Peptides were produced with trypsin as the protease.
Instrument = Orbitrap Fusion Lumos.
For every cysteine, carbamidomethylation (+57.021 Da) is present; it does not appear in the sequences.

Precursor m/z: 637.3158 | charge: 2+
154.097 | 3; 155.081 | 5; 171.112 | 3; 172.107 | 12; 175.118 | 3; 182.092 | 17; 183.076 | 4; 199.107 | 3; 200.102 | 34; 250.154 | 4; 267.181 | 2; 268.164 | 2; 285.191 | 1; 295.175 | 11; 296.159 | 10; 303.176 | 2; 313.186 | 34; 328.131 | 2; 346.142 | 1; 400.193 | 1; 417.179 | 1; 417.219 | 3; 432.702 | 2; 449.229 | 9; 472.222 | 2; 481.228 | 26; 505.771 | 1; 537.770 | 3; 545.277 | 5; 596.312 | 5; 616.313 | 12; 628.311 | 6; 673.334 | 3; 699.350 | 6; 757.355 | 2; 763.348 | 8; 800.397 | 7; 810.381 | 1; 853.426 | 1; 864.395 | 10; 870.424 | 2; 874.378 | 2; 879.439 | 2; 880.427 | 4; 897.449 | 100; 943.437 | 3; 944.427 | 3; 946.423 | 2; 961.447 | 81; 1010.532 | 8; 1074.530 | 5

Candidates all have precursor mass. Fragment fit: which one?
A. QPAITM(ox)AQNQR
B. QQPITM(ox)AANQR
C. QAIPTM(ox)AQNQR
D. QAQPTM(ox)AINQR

The answer is QAIPTM(ox)AQNQR, option C.

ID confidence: 99%
Interpreted peaks:
mz,ion
897.449,y8-64
961.447,y8
200.102,b2
313.186,b3
481.228,y8^2
182.092,b2-18
172.107,a2
616.313,y5
295.175,b3-18
864.395,y7
296.159,b3-17
449.229,y8-64^2
763.348,y6
1010.532,y9-64
800.397,y7-64
628.311,prec-18^2
699.350,y6-64
1074.530,y9
545.277,y4
183.076,b2-17
537.770,y9^2
199.107,int PT
417.219,y3
171.112,int PT-28
943.437,y8-18
944.427,y8-17
175.118,y1
432.702,y7^2
472.222,y8-18^2
303.176,y2
328.131,int PTM(ox)-18
346.142,int PTM(ox)
285.191,a3
417.179,int PTM(ox)A
400.193,y3-17
505.771,y9-64^2